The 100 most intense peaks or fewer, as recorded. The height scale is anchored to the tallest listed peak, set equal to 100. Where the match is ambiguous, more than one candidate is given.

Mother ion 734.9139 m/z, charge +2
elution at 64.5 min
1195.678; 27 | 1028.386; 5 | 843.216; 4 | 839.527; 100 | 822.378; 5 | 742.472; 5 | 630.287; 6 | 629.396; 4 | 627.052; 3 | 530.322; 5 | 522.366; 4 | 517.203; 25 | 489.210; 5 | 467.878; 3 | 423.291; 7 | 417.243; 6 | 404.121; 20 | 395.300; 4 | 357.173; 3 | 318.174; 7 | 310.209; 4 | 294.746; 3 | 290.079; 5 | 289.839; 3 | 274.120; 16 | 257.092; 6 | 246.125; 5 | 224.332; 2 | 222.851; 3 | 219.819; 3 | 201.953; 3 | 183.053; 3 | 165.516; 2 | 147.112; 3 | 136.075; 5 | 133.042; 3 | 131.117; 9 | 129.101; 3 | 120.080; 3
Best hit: IC[+57.0215]ENIPIVLVGNK
Conf.: 99%
Not ruled out: none found
Modifications: carbamidomethylation on C2; Chemical formula: C65H113N17O19S; Theoretical neutral mass: 1467.8119 Da; Precursor error: +0.9 ppm; Intensity explained: 78%; Bond coverage: 9 of 12; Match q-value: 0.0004; Protein match: GTP-binding nuclear protein (ran_A14, Q3SDI8); Position in protein: 113-125; Taxon: Paramecium tetraurelia
Fragment ions:
129.101	y1-H2O
133.042	immonium C(cam)
147.112	y1
246.125	a2
274.120	b2
290.079	internal C[+57.0215]E
310.209	internal PIV
318.174	y3
357.173	internal ENI
404.121	internal C[+57.0215]EN
417.243	y4
423.291	internal IPIV
489.210	a4
517.203	b4
530.322	y5
629.396	y6
630.287	b5
742.472	y7
839.527	y8
1195.678	y11

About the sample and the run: The sample derives from Paramecium tetraurelia. The study asks how the Paramecium PiggyMac (Pgm) domesticated transposase and its PgmL partners are targeted during programmed DNA elimination. Proximity labelling proteomes of Pgm and PgmL4a revealed condensin I subunits, and immunoprecipitations of a developmental condensin tested its physical links to the cleavage machinery. Enzyme: trypsin. Instrument used: timsTOF Pro 2.